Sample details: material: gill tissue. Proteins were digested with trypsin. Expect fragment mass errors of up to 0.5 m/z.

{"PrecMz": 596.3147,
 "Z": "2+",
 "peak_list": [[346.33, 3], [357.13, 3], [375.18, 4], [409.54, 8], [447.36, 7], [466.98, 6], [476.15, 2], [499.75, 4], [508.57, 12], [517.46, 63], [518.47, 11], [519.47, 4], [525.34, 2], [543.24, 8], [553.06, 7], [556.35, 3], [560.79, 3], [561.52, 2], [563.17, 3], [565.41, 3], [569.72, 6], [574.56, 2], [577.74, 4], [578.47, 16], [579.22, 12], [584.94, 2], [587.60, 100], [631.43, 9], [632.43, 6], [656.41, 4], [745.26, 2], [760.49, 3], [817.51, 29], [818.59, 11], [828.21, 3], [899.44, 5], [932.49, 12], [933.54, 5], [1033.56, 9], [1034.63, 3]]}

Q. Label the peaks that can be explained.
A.
m/z 346.33: y3 +AKK
m/z 447.36: y4 +T
m/z 631.43: y6 +IA
m/z 760.49: y7 +E
m/z 817.51: y8 +G
m/z 409.54: y8^2
m/z 932.49: y9 +D
m/z 1033.56: y10 +T
m/z 517.46: y10^2
m/z 375.18: b4
m/z 745.26: b8
m/z 508.57: y10-H2O^2
m/z 357.13: b4-H2O
m/z 543.24: b6-H2O
m/z 656.41: b7-H2O
m/z 899.44: b10-H2O
m/z 587.60: precursor-H2O^2
m/z 818.59: y8 iso1
m/z 933.54: y9 iso1
m/z 1034.63: y10 iso1

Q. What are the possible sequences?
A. SATDGEIATAKK
Probability correct: 99%

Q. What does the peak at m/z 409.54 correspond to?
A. That's y8^2 at m/z 409.54, in other words the last 8 residues (GEIATAKK), charge 2+.

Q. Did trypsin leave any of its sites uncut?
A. Number missed: 1, directly after K11.

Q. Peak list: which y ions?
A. y3, y4, y6, y7, y8, y9 and y10.